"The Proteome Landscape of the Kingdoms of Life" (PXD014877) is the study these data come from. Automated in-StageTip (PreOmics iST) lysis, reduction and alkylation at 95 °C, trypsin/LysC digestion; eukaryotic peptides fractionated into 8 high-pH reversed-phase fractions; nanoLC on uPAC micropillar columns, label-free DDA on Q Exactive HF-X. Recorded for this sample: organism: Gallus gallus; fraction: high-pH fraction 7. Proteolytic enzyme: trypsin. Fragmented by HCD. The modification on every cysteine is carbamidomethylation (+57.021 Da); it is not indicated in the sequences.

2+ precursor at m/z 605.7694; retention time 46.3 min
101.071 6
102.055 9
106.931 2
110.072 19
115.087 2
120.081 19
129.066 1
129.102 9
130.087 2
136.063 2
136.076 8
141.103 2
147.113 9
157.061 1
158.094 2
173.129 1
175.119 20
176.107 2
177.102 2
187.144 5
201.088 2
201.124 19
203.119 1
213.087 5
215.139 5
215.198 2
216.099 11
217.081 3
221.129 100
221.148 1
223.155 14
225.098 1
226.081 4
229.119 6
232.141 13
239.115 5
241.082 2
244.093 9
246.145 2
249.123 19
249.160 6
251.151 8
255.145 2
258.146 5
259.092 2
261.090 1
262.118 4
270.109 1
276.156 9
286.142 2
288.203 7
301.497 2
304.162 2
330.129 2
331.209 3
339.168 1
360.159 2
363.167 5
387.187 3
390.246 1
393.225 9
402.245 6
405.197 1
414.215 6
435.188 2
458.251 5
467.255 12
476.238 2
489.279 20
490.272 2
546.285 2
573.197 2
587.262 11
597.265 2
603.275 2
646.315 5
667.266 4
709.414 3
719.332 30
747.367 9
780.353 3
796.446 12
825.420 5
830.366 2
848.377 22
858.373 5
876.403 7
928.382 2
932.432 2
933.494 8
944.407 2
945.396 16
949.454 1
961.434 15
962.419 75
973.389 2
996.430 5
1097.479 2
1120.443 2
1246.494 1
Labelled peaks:
| m/z | ion |
|---|---|
| 175.119 | y1+ |
| 232.141 | y2+ |
| 331.209 | y3+ |
| 402.245 | y4+ |
| 489.279 | y5+ |
| 719.332 | y7+ |
| 848.377 | y8+ |
| 962.419 | y9+ |
| 249.123 | b2+ |
| 363.167 | b3+ |
| 158.094 | y1-NH3+ |
| 830.366 | y8-H2O+ |
| 944.407 | y9-H2O+ |
| 945.396 | y9-NH3+ |
| 221.129 | a2+ |
| 216.099 | int NE-CO |
| 226.081 | int NE-H2O |
| 244.093 | int NE |
| 258.146 | int SAV |
| 262.118 | int FN |
| 102.055 | Imm-E |
| 120.081 | Imm-F |
Peptide matches:
1) TFNEDDSAVGR (0.99)
Bonds covered: 8 of 10; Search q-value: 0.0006; Protein's organism: Gallus gallus; Order not shown by the fragments: T1-F2